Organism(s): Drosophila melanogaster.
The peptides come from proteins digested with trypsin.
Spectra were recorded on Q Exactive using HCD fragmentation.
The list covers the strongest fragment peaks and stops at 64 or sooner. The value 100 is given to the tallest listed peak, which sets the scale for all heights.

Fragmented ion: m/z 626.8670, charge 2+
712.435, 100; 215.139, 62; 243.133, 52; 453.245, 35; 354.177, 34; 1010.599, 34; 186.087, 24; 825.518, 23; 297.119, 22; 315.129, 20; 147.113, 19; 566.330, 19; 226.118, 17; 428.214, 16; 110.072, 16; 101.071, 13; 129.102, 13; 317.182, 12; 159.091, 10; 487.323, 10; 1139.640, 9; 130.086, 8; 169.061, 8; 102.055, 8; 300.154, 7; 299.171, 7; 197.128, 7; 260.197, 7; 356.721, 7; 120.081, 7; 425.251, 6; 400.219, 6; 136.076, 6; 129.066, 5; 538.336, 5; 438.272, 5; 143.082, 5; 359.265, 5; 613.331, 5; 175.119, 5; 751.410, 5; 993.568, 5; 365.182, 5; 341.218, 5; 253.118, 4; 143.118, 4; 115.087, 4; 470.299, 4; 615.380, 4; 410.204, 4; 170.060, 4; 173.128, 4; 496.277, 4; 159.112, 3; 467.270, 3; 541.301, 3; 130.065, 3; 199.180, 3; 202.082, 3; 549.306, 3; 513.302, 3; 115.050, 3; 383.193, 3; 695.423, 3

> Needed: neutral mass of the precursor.
1251.719 Da. Working: subtract the proton mass 1.00728 from the m/z, then multiply by 2.

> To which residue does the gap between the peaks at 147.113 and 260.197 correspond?
A difference of 113.084 is observed; it matches leucine or isoleucine (L/I), residue mass 113.084.

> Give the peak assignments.
712.435 (y6), 215.139 (a2), 243.133 (b2), 453.245 (int. PQQV), 354.177 (int. PQQ), 1010.599 (y9), 186.087 (int. GQ), 825.518 (y7), 297.119 (int. EGQ-H2O), 315.129 (int. EGQ), 147.113 (y1), 566.330 (int. PQQVI), 226.118 (int. PQ), 428.214 (b4), 101.071 (imm Q), 129.102 (y1-H2O), 487.323 (y4), 1139.640 (y10), 130.086 (y1-NH3), 102.055 (imm E), 300.154 (b3), 299.171 (int. GQL), 260.197 (y2), 356.721 (y6++), 400.219 (a4), 359.265 (y3), 993.568 (y9-NH3), 341.218 (int. QVI), 470.299 (y4-NH3), 615.380 (y5), 410.204 (b4-H2O), 541.301 (b5), 513.302 (a5)

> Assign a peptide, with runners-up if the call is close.
IEGQLPQQVIK
Confidence: 99%
Could also be: n/a

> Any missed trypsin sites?
Missed cleavages: none.